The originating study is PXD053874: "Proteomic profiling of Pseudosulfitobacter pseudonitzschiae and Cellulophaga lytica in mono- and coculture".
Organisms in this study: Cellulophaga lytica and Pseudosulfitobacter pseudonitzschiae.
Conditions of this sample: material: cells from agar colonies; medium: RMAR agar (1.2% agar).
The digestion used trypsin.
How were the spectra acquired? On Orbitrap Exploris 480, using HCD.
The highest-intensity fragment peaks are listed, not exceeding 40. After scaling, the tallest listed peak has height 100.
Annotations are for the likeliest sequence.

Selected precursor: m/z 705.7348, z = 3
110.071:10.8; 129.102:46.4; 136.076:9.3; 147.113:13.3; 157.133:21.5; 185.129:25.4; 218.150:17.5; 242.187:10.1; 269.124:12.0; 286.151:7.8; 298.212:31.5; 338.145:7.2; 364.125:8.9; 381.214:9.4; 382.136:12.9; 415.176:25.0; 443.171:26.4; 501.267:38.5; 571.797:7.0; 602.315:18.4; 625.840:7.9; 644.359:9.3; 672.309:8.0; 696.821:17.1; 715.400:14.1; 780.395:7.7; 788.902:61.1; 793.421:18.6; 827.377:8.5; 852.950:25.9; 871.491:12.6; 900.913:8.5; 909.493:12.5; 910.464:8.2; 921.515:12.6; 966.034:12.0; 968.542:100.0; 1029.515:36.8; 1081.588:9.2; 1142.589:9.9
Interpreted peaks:
m/z 147.11: y1
m/z 218.15: y2
m/z 381.21: y3
m/z 793.42: y7
m/z 921.52: y8
m/z 625.84: y11^2
m/z 788.90: y14^2
m/z 852.95: y15^2
m/z 909.49: y16^2
m/z 966.03: y17^2
m/z 644.36: y17^3
m/z 185.13: b2
m/z 298.21: b3
m/z 1081.59: b10
m/z 129.10: y1-18
m/z 780.40: y14-17^2
m/z 157.13: a2
m/z 136.08: Y immonium
Candidate: ALLLKPNDSEIKNNLAYAK [99%]
PTMs: none | Calculated monoisotopic mass: 2114.1736 Da | Precursor error: +4.3 ppm | Backbone bonds with an ion: 11 of 18 | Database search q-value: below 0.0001 | From protein: Tetratricopeptide TPR_1 repeat-containing protein (Celly_1146, F0RFM6) | Protein's organism: Cellulophaga lytica | Measured neutral mass: 2114.183 Da